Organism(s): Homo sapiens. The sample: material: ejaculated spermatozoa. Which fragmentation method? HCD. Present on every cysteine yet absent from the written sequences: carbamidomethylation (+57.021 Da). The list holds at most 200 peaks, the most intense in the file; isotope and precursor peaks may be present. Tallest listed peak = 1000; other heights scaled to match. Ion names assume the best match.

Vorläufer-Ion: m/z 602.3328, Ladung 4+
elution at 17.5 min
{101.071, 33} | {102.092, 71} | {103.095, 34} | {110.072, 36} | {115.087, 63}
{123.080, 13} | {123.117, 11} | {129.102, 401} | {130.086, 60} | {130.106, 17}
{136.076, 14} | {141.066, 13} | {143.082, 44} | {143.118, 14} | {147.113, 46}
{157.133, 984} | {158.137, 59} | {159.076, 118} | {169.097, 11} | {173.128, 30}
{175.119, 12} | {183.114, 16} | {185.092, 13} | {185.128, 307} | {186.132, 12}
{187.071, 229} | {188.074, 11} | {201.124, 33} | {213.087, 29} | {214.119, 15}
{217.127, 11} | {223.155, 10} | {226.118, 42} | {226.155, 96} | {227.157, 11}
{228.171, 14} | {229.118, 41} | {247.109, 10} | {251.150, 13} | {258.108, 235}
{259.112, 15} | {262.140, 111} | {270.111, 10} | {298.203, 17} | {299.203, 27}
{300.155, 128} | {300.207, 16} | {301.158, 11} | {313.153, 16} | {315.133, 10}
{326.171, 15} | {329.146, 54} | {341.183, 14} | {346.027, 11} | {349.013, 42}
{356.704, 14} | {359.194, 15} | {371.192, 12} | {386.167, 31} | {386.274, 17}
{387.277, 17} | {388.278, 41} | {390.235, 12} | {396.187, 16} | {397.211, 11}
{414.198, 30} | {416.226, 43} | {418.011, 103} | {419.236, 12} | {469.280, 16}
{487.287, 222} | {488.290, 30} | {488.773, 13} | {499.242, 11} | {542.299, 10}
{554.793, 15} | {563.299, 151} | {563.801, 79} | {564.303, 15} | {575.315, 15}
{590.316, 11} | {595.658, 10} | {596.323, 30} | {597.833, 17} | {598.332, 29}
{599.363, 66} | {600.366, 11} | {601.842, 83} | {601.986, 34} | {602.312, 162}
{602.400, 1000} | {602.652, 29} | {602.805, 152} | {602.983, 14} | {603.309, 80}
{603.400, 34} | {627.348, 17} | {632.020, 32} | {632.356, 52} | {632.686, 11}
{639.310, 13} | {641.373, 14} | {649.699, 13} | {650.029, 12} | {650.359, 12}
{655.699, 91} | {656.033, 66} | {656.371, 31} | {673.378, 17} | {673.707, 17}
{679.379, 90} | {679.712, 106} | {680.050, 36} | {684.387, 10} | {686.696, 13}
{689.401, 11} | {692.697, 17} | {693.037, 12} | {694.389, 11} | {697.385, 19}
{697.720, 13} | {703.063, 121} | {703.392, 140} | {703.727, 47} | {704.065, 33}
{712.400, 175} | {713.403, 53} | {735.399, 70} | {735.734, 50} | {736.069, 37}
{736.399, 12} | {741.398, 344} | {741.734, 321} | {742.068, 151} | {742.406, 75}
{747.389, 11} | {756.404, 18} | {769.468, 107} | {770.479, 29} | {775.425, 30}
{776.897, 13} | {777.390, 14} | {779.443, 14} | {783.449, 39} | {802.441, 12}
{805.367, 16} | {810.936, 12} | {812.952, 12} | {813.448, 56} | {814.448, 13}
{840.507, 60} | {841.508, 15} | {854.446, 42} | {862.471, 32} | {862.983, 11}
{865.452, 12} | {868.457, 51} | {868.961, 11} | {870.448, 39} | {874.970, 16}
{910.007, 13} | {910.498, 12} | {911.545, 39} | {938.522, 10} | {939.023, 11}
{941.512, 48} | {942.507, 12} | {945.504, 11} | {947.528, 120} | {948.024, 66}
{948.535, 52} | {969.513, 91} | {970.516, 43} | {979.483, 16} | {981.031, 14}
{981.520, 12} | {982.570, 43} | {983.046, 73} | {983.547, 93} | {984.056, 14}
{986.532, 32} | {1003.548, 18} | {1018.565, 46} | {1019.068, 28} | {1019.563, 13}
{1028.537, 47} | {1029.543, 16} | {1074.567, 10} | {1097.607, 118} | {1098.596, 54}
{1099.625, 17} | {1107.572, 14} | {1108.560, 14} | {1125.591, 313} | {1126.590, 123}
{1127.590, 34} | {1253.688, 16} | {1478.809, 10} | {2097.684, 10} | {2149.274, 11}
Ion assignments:
y1+ +K: 147.113
y2+ +D: 262.140
y3+ +K: 390.235
y4+ +P: 487.287
y6+ +PQ: 712.400
y6++: 356.704
y7+ +T: 813.448
y8+ +Q: 941.512
y9+ +S: 1028.537
y10+ +P: 1125.591
y10++: 563.299
y11+ +K: 1253.688
y11++: 627.348
y15++: 862.471
y15+++: 575.315
y17++ +GI: 947.528
y17+++: 632.020
y18++ +A: 983.046
y18+++: 655.699
y19++ +A: 1018.565
y19+++: 679.379
y20+++ +A: 703.063
y21+++ +D: 741.398
b2+ +AL: 185.128
b3+ +D: 300.155
b4+ +A: 371.192
b13++: 641.373
y1-H2O+: 129.102
y1-NH3+: 130.086
y4-H2O+: 469.280
y6-H2O+: 694.389
y10-H2O+: 1107.572
y10-NH3+: 1108.560
y16-H2O++: 910.007
y17-H2O++: 938.522
b13-H2O++: 632.356
a2+: 157.133
precursor-H2O++++: 597.833
internal AA-CO: 115.087
internal AA: 143.082
internal DA-CO: 159.076
internal PS: 185.092
internal DA: 187.071
internal LD-CO: 201.124
internal NV: 214.119
internal PQ: 226.118
internal KP: 226.155
internal VK: 228.171
internal LD: 229.118
internal DAA: 258.108
internal PSQ: 313.153
internal DAAA: 329.146
internal PKD: 341.183
internal PSQT: 414.198
internal PSQTPQ: 639.310
immonium Q: 101.071
y1-H2O+ isotope: 130.106
a2+ isotope: 158.137
b2+ isotope: 186.132
internal DA isotope: 188.074
internal KP isotope: 227.157
internal DAA isotope: 259.112
b3+ isotope: 301.158
y4+ isotope: 488.290
y10++ isotope: 563.801
y10++ 2nd isotope: 564.303
y18+++ isotope: 656.033
y18+++ 2nd isotope: 656.371
y19+++ isotope: 679.712
y19+++ 2nd isotope: 680.050
y20+++ isotope: 703.392
y20+++ 2nd isotope: 703.727
y20+++ 3rd isotope: 704.065
y6+ isotope: 713.403
y21+++ isotope: 741.734
y21+++ 2nd isotope: 742.068
y21+++ 3rd isotope: 742.406
y7+ isotope: 814.448
y17-H2O++ isotope: 939.023
y17++ isotope: 948.024
y18++ isotope: 983.547
y18++ 2nd isotope: 984.056
y19++ isotope: 1019.068
y19++ 2nd isotope: 1019.563
y9+ isotope: 1029.543
y10+ isotope: 1126.590
y10+ 2nd isotope: 1127.590
Rank 1: ALDAAAGITRNVKPSQTPQPKDK [99%]
Theoretical neutral mass: 2405.3027 Da
Precursor error: -0.2 ppm
Matched intensity: 63%
Cleavages seen: 16 of 22